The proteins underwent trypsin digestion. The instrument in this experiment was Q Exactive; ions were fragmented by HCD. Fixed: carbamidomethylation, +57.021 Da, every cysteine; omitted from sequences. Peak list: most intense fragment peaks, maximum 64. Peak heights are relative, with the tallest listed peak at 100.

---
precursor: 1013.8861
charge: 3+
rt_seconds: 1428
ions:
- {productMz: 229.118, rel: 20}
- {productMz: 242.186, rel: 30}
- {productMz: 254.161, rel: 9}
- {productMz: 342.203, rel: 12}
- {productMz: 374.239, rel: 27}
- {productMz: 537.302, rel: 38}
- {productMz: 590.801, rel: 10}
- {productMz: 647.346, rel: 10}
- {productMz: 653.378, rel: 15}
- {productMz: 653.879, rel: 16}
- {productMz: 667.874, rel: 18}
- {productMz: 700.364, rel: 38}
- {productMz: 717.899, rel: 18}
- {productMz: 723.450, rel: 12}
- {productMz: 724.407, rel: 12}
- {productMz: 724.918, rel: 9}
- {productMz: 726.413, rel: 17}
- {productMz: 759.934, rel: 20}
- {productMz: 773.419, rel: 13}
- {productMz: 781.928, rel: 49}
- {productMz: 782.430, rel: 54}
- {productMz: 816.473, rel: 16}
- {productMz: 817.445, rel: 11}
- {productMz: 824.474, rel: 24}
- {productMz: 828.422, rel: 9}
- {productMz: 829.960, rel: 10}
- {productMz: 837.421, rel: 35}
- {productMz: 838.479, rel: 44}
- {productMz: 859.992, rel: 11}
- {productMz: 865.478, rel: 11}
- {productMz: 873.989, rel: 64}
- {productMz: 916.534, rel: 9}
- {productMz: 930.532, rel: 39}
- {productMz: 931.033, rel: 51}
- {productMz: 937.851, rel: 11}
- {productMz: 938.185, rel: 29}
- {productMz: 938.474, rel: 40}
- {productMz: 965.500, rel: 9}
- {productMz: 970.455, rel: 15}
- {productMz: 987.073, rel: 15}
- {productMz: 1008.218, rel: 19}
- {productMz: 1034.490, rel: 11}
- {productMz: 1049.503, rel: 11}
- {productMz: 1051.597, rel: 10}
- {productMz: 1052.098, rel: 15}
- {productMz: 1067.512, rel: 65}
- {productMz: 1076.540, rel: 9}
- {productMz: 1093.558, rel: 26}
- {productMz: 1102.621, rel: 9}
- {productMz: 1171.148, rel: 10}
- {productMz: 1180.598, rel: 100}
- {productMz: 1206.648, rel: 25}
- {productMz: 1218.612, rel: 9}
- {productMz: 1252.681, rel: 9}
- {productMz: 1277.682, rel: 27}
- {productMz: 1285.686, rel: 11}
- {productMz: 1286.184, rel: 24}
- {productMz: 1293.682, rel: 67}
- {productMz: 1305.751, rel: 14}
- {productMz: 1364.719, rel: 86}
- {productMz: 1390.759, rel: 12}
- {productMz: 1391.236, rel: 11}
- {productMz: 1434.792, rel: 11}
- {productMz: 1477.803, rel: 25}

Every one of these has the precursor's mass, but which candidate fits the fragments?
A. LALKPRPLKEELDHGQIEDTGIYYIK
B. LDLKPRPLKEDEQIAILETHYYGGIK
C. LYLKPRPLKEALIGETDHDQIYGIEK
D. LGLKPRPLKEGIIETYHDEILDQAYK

B fits best. b and y ions matched in the spectrum: 3 for A, 26 for B, 1 for C and 0 for D.

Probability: 0.99
Explained peaks:
229.118: b2
242.186: y2-H2O
254.161: PR internal
342.203: b3
374.239: y4
537.302: y5
590.801: y10 2+
647.346: y11 2+
653.378: b11 2+
653.879: b11 2+ isotope
700.364: y6
717.899: b12 2+
723.450: b6
773.419: b13-NH3 2+
781.928: b13 2+
782.430: b13 2+ isotope
829.960: b14-NH3 2+
837.421: y7
838.479: b14 2+
865.478: b15-NH3 2+
873.989: b15 2+
930.532: b16 2+
931.033: b16 2+ isotope
937.851: y24 3+
938.185: y24 3+ isotope
938.474: y8
987.073: b17 2+
1008.218: prec-NH3 3+
1049.503: y9-H2O
1051.597: b18 2+
1052.098: b18 2+ isotope
1067.512: y9
1180.598: y10
1285.686: y22 2+
1286.184: y22 2+ isotope
1293.682: y11
1305.751: b11
1364.719: y12
1434.792: b12
1477.803: y13